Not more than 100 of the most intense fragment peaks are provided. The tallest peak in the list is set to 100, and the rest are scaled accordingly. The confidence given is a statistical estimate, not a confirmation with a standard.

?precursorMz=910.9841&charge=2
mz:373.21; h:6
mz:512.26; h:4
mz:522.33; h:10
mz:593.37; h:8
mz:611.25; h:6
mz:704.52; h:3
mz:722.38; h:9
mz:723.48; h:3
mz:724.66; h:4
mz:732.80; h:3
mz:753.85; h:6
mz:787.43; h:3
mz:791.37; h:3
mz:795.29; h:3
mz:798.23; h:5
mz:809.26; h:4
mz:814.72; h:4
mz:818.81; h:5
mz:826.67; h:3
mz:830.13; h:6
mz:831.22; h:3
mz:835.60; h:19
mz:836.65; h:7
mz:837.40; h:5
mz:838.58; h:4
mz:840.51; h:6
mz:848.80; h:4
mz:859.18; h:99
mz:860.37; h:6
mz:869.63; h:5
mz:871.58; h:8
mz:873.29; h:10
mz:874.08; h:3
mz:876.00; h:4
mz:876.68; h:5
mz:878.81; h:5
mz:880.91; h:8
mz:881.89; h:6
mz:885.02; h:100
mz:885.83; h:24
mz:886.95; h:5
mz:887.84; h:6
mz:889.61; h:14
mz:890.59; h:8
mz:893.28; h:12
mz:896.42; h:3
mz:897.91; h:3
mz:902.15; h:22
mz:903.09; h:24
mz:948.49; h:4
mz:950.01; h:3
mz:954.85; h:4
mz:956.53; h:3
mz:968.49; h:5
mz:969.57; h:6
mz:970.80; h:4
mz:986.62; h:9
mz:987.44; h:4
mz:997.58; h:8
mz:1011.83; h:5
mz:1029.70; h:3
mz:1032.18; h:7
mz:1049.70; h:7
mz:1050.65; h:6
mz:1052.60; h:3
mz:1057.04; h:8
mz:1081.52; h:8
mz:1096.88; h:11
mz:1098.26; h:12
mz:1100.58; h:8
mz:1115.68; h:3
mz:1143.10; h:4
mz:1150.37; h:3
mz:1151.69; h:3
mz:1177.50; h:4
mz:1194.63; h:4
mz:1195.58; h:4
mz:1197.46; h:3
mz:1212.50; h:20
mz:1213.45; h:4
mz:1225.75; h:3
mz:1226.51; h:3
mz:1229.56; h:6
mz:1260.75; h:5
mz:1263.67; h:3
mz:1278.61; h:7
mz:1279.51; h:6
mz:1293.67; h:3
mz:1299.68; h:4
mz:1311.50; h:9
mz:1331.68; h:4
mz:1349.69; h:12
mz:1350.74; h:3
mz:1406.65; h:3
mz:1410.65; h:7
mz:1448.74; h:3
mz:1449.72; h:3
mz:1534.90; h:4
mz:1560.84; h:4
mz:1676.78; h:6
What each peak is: 522.33: y4 | 593.37: y5 +A | 722.38: y6 +E | 835.60: y7 +I | 948.49: y8 +I | 1049.70: y9 +T | 1349.69: y12 +AQT | 1448.74: y13 +V | 373.21: b3 +IC[Carbamidomethyl]V | 986.62: b9 | 1299.68: b12 +IEA | 1560.84: b14 +NF | 1260.75: y11-H2O | 1331.68: y12-H2O | 968.49: b9-H2O | 969.57: b9-NH3 | 902.15: parent-H2O++ | 723.48: y6 13C | 836.65: y7 13C | 987.44: b9 13C | 1050.65: y9 13C | 1350.74: y12 13C | 1449.72: y13 13C
Likeliest peptide: IC[Carbamidomethyl]VVAQTTIIEANFNK
Est. probability: 99%
Modifications: carbamidomethylation on C2
Formula: C80H133N21O25S
Calculated monoisotopic mass: 1819.9502 Da
Mass error: +1.9 ppm
Cleavages seen: 9 of 15
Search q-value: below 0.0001
From protein: 4-hydroxy-3-methylbut-2-enyl diphosphate reductase (ispH, A0AAC9W4U9)
Protein positions: 156-171
Measured neutral mass: 1819.954 Da

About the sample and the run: This sample is of Eubacterium limosum origin. Conditions of this sample: strain: ATCC 8486; genome: CP019962.1; material: cells; treatment: gamma-butyrobetaine as growth substrate; dose: 50 mM; medium: defined anaerobic low salt medium. Cleavage enzyme: trypsin. The mass spectrometer used for acquisition was Orbitrap Fusion. MS2 resolution: low (0.5 m/z tolerance).